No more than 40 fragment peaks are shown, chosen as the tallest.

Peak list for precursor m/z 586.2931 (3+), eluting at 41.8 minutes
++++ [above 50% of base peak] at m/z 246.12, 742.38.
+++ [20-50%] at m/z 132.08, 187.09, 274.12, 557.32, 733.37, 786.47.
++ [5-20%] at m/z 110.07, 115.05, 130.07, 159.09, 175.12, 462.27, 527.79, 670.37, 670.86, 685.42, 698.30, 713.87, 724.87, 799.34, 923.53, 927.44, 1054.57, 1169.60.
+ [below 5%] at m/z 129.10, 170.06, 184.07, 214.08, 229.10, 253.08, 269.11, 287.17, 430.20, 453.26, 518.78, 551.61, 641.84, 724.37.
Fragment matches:
175.12  y_1
557.32  y_4
685.42  y_5
786.47  y_6
923.53  y_7
462.27  y_7^2
1054.57  y_8
527.79  y_8^2
1169.60  y_9
641.84  y_10^2
713.87  y_12^2
742.38  y_13^2
274.12  b_2
453.26  y_7-H2O^2
518.78  y_8-H2O^2
733.37  y_13-H2O^2
246.12  a_2
269.11  internal MH
110.07  H immonium
159.09  W immonium
Match: SWGSGLDMHTKPWVR - 99%
Mods: none | Molecular formula: C79H117N23O21S | Precursor error: +3.4 ppm | Explained intensity: 71% | Bond coverage: 10 of 14 | Source protein: Betaine--homocysteine S-methyltransferase 1 (BHMT, Q93088) | Residues: 330-344 | Observed mass: 1755.857 Da | Order not shown by the fragments: S1-W2, S4-G5, P12-V14

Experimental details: The sample material stems from Homo sapiens. The spectra were recorded with HCD fragmentation.